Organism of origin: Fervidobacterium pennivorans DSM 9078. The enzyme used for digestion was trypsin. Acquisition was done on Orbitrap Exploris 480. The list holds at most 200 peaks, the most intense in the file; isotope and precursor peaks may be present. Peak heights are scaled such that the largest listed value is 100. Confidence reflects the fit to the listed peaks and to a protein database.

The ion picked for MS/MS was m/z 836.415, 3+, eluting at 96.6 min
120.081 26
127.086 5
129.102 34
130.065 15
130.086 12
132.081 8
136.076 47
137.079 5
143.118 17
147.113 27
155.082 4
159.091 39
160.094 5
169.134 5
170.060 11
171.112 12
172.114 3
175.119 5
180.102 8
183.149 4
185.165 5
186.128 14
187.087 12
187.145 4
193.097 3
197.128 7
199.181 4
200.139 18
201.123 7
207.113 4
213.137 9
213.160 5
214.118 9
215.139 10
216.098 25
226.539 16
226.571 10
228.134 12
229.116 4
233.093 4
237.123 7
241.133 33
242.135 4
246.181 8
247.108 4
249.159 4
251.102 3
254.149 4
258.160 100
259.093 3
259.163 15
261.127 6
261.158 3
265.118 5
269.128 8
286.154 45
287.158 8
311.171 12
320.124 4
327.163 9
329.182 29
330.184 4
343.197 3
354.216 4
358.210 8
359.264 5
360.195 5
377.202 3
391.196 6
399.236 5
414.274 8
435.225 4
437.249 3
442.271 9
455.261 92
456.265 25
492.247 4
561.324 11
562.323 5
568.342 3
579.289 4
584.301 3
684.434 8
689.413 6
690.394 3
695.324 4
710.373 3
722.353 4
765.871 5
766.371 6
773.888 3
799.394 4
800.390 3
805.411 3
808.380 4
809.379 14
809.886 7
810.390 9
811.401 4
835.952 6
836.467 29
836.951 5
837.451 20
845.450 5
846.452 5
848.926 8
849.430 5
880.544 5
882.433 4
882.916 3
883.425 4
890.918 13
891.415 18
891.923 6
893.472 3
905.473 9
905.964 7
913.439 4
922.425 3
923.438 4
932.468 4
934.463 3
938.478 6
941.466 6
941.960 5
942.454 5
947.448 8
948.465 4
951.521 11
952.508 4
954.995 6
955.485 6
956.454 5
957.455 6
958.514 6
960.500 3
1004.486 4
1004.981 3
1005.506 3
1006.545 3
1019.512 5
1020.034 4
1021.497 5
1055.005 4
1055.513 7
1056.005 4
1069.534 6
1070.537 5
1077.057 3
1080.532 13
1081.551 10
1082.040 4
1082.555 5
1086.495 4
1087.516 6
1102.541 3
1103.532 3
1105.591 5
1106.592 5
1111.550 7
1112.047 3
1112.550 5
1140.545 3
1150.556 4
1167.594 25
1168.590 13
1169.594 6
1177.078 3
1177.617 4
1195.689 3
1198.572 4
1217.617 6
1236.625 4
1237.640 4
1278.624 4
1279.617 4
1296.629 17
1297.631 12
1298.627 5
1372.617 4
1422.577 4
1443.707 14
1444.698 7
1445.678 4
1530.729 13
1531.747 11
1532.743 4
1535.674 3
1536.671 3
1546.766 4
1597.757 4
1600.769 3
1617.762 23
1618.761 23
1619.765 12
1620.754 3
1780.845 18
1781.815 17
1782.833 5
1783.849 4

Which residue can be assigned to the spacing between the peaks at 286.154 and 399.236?
For a gap of 113.082, the match is leucine or isoleucine (L/I), with residue mass 113.084.

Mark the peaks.
y1+ +K (147.113); y2+ +V (246.181); y3+ +L (359.264); y5+ +SD (561.324); y6+ +K (689.413); y8+ +DF (951.521); y10+ +SE (1167.594); y10++ (584.301); y11+ +E (1296.629); y12+ +F (1443.707); y12++ (722.353); y13+ +S (1530.729); y13++ (765.871); y14+ +S (1617.762); y14++ (809.379); y15+ +Y (1780.845); y15++ (890.918); y16++ +I (947.448); y17++ +N (1004.486); y18++ +T (1055.005); y19++ +L (1111.550); b2+ +WV (286.154); b3+ +L (399.236); y1-H2O+ (129.102); y1-NH3+ (130.086); y10-NH3+ (1150.556); y11-H2O+ (1278.624); y19-H2O++ (1102.541); b6-NH3+ (710.373); a2+ (258.160); internal-VL-CO (185.165); internal-LT-CO (187.145); internal-LT-H2O (197.128); internal-NI-CO (200.139); internal-VL (213.160); internal-LT (215.139); internal-TN (216.098); internal-NI (228.134); internal-YS-H2O (233.093); internal-YS (251.102); internal-LTN-H2O (311.171); internal-LTN (329.182); internal-NIY (391.196); internal-TNIY (492.247); F immonium (120.081); Y immonium (136.076); W immonium (159.091); Y immonium M+1 (137.079); W immonium M+1 (160.094); a2+ M+1 (259.163); b2+ M+1 (287.158); internal-LTN M+1 (330.184); y5+ M+1 (562.323); y13++ M+1 (766.371); y14++ M+1 (809.886); y14++ M+2 (810.390); y15++ M+1 (891.415); y15++ M+2 (891.923); y17++ M+1 (1004.981); y18++ M+1 (1055.513); y18++ M+2 (1056.005); y19++ M+1 (1112.047); y19++ M+2 (1112.550); y10+ M+1 (1168.590); y10+ M+2 (1169.594); y11-H2O+ M+1 (1279.617); y11+ M+1 (1297.631); y11+ M+2 (1298.627); y12+ M+1 (1444.698); y14+ M+1 (1618.761); y14+ M+2 (1619.765)

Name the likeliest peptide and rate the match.
WVLTNIYSSFESEDFKSDLVK
Confidence: 99%

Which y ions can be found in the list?
y1, y2, y3, y5, y6, y8, y10, y11, y12, y13, y14, y15, y16, y17, y18 and y19.

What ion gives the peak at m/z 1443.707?
The peak at m/z 1443.707 belongs to y12+, i.e. the last 12 residues (FESEDFKSDLVK), charge 1+.